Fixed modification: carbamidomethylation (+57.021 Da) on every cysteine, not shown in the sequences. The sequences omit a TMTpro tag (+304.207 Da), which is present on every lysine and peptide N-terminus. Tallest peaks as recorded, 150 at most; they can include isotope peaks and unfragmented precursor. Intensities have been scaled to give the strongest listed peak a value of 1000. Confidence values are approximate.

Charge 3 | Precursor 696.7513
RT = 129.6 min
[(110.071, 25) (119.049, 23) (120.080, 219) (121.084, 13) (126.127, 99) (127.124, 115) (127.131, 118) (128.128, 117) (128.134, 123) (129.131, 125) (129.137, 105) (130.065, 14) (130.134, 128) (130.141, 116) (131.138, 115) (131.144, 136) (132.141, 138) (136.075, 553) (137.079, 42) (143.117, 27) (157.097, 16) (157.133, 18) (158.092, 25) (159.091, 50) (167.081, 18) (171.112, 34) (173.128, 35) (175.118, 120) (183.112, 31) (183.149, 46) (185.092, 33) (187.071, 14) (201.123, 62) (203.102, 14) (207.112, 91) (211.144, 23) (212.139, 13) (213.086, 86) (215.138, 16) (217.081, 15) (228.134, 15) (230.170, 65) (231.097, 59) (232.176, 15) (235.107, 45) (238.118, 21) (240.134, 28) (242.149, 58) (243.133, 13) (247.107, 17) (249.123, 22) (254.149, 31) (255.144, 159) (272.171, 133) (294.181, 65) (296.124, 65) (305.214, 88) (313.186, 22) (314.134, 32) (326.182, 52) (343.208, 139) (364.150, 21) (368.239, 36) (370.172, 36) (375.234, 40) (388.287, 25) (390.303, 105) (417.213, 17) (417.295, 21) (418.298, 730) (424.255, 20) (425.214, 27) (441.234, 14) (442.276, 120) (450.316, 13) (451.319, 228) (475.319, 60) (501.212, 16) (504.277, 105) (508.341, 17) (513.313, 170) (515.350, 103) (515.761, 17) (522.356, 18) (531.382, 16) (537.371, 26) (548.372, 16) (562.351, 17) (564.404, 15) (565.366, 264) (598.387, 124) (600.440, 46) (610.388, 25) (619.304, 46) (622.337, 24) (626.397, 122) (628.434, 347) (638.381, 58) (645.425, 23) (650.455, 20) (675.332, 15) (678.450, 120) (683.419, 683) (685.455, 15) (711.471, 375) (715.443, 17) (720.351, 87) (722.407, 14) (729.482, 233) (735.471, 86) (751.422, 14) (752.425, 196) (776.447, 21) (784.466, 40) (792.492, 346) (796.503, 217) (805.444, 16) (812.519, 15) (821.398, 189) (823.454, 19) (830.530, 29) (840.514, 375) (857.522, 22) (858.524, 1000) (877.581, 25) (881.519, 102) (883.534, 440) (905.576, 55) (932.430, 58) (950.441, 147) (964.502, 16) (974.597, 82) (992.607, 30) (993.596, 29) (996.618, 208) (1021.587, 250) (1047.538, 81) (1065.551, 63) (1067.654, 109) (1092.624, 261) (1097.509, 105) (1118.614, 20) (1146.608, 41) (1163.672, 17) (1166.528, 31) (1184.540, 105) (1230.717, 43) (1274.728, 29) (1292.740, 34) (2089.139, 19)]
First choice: LPITEYALSLGLAVAPR
Certainty: secure
Mods: only the fixed ones
Share of listed intensity explained: 68%
Bonds covered: 16 of 16
Protein: Probable ATP-dependent RNA helicase DDX10 (Ddx10, Q80Y44)
Protein positions: 494-510
Organism: Mus musculus
Neutral mass: 2087.232 Da
Assignments: b5 at 858.52, b1 at 418.30, y7 at 683.42, imm. Y at 136.08, y9 at 883.53, b4-H2O at 711.47, b5-H2O at 840.51, b3 at 628.43, b7 at 1092.62, b6 at 1021.59, b4 at 729.48, y8 at 796.50, y10 at 996.62, y5 at 513.31, y2-NH3 at 255.14, y3 at 343.21, reporter at 132.14, reporter at 131.14, y2 at 272.17, reporter at 130.13, reporter at 129.13, reporter at 128.13, y6 at 626.40, y4 at 442.28, y1 at 175.12, reporter at 127.13, reporter at 128.13, reporter at 130.14, reporter at 127.12, reporter at 131.14, y11 at 1067.65, a1 at 390.30, reporter at 129.14, b2 at 515.35, reporter at 126.13, YA-CO internal at 207.11, tag ion at 305.21, TE-H2O internal at 213.09, LS internal at 201.12, TE internal at 231.10, GLA internal at 242.15, y3-NH3 at 326.18, a3 at 600.44, PI-CO internal at 183.15, YA internal at 235.11, y12 at 1230.72, imm. Y+i at 137.08, LS-CO internal at 173.13, b9 at 1292.74, LG internal at 171.11, LS-H2O internal at 183.11, b9-H2O at 1274.73, a5 at 830.53, a6 at 993.60, LG-CO internal at 143.12, y1-NH3 at 158.09, PI internal at 211.14, EYA internal at 364.15, IT internal at 215.14, PITEYA internal at 675.33, PITE internal at 441.23, TE-CO internal at 203.10
Looks chimeric with: LFIGGLSFETTDESLR [z=3] - y3 at 375.23, y4 at 504.28, b2 at 565.37, y5 at 619.30, b3 at 678.45, y6 at 720.35, b4 at 735.47, b5 at 792.49, y7 at 821.40, b6 at 905.58, y8 at 950.44, b7 at 992.61, y9 at 1097.51, y10 at 1184.54

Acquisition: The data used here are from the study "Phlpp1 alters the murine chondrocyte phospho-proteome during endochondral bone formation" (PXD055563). The specimen is from Mus musculus. Experimental condition: material: chondrocytes; extract: total protein (unenriched); fraction: 02. Proteins were subjected to digestion with trypsin. What were the spectra measured on? Orbitrap Fusion Lumos.